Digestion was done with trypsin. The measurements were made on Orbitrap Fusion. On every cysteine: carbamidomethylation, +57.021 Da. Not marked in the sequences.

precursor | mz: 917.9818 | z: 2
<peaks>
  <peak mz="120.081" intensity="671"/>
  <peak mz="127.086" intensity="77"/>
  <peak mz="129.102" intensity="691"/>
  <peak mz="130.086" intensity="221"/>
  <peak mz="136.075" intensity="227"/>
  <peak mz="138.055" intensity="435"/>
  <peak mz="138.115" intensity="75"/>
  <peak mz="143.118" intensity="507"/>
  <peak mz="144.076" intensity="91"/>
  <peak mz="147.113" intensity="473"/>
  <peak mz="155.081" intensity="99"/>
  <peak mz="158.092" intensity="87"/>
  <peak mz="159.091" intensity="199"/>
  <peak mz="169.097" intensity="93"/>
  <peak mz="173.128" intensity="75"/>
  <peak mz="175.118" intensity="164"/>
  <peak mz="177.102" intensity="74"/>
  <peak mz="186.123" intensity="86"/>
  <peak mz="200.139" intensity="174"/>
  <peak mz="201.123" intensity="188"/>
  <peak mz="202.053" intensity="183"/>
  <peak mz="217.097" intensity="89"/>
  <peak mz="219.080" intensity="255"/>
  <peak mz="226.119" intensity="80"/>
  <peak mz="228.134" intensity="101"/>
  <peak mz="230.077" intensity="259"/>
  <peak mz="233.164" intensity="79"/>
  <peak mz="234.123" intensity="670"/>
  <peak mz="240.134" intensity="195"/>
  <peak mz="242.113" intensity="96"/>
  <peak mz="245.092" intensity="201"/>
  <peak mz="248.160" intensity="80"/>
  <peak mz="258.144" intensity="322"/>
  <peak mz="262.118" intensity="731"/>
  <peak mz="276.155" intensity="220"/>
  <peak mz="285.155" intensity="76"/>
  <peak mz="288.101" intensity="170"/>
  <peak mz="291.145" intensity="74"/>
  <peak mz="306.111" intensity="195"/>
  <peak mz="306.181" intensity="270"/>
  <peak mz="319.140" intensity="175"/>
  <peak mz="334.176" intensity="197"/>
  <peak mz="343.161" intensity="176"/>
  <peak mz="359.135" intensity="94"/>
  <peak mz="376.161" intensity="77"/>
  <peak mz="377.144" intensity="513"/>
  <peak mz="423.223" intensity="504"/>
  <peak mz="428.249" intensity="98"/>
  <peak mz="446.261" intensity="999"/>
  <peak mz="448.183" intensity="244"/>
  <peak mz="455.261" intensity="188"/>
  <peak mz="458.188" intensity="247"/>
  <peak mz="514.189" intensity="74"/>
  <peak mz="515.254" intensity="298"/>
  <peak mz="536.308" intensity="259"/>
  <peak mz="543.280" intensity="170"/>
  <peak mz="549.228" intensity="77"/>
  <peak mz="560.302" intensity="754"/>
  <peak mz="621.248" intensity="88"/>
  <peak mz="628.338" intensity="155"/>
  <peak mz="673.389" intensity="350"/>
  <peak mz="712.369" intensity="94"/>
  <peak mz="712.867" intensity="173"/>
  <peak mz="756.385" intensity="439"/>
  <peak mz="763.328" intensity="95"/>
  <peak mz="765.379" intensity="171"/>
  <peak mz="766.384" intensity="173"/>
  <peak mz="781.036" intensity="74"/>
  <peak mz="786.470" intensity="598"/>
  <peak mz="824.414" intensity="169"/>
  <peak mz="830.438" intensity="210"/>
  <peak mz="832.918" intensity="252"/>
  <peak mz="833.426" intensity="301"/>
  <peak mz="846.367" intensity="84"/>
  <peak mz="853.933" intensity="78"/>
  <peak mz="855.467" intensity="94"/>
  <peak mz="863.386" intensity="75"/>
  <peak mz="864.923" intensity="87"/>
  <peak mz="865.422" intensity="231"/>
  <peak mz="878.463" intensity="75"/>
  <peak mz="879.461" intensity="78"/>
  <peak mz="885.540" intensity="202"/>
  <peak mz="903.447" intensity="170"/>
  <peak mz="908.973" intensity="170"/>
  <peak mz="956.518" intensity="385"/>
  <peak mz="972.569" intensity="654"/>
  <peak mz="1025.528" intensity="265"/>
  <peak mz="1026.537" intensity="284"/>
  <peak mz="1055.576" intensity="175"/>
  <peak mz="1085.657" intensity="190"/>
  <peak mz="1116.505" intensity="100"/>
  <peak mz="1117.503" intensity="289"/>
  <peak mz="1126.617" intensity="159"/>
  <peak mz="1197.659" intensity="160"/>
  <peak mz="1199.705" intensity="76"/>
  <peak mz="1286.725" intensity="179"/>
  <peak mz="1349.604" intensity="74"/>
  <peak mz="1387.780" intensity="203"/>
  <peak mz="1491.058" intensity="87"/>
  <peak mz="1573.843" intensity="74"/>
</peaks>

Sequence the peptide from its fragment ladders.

Precursor m/z = 917.9818, charge = 2+, neutral mass = 1833.949 Da.

y-ion ladder, read starting at the C-terminus, from H2O plus a proton (19.018):
y1 147.113: +128.095 = K
y2 248.160: +101.047 = T
y4 446.261: +198.101 = a mass that would fit P + T
y5 560.302: +114.041 = N
y6 673.389: +113.087 = L/I
y7 786.470: +113.081 = L/I
y8 885.540: +99.070 = V
y9 972.569: +87.029 = S
y10 1085.657: +113.088 = L/I
y11 1199.705: +114.048 = N
y12 1286.725: +87.020 = S
y13 1387.780: +101.055 = T
y? 1573.843: +186.063 = a mass that would fit W, or A + D, or E + G
Final y -> MH+: 261.11 = a mass that would fit F + N

The b ladder begins at 1.007 (a proton) and is read from the N-terminus:
b2 262.118: +261.111 = a mass that would fit F + N
b3 377.144: +115.026 = D
b4 448.183: +71.039 = A
b5 549.228: +101.045 = T
b? 863.386: +314.158 = a mass that would fit K + W

Together the steps give [261.111]DATSNLSVLLN[198.101]TK, with each open stretch written as its mass. Any L could be I.

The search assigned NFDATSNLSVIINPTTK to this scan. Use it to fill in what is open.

261.111: NF, 261.111 by calculation
198.101: PT, 198.100 by calculation
Calculated mass 1833.947 Da; observed 1833.949 Da.

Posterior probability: 99%
Peak assignments: 446.261 is y(4), 560.302 is y(5), 262.118 is b(2), 129.102 is y(1)-H2O, 120.081 is imm. F, 234.123 is a(2), 972.569 is y(9), 786.470 is y(7), 377.144 is b(3), 147.113 is y(1), 673.389 is y(6), 448.183 is b(4), 130.086 is y(1)-NH3, 1387.780 is y(13), 885.540 is y(8), 245.092 is b(2)-NH3, 1085.657 is y(10), 1286.725 is y(12), 908.973 is prec-H2O^2, 543.280 is y(5)-NH3, 428.249 is y(4)-H2O, 359.135 is b(3)-H2O, 846.367 is b(8)-NH3, 248.160 is y(2), 549.228 is b(5), 1199.705 is y(11), 863.386 is b(8), 1573.843 is y(15)